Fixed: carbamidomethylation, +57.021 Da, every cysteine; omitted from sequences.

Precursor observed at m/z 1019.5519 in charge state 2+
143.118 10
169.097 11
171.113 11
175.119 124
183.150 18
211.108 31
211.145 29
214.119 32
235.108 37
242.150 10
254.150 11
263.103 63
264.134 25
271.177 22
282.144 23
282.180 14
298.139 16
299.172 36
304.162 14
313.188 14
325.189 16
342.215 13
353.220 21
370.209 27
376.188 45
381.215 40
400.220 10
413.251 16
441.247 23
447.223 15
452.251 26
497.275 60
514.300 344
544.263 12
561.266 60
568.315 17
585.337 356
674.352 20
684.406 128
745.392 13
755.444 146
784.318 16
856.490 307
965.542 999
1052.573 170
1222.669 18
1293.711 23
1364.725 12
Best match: VAAGAKEVSVFGAVSELFTR
ID confidence: 0.35
Ion assignments: 175.119 -> y1, 171.113 -> b2, 242.150 -> b3, 299.172 -> b4, 370.209 -> b5, 143.118 -> a2, 271.177 -> a4, 342.215 -> a5

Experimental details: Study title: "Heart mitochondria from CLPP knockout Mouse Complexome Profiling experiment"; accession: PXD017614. Source organism: Mus musculus. Conditions of this sample: material: heart mitochondria; extract: digitonin, BN-PAGE gel slices. Cleavage enzyme: trypsin. The measurements were made on Q Exactive. Fragments with a clear isotope pattern were recalculated as singly charged ions.